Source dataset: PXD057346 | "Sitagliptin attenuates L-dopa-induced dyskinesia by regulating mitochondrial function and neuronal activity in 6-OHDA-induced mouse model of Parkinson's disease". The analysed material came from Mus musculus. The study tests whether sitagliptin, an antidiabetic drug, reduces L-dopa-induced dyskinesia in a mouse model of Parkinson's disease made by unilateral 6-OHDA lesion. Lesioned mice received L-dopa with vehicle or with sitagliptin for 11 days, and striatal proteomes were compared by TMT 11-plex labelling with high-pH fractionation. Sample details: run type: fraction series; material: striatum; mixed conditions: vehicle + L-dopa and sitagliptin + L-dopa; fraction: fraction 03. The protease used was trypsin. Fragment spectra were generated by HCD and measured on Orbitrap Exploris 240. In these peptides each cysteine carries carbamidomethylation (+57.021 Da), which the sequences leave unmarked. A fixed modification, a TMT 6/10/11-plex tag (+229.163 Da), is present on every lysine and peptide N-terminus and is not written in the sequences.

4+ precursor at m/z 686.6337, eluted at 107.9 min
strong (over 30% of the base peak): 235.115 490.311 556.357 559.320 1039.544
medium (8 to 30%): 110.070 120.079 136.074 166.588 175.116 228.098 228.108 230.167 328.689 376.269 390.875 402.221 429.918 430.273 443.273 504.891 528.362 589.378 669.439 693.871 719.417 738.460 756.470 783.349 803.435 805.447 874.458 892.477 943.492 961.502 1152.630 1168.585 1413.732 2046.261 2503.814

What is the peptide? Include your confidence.
TVEPFASVIALPHLFSSEVNK (prob. 99%)

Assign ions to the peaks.
376.269	y1 +K
490.311	y2 +N
589.378	y3 +V
805.447	y5 +SE
892.477	y6 +S
1039.544	y7 +F
1152.630	y8 +L
693.871	y10^2+ +PH
559.320	b3 +TVE
803.435	b5 +PF
961.502	b7 +AS
943.492	b7-H2O
235.115	int. PH
110.070	immonium H
120.079	immonium F
230.167	intact tag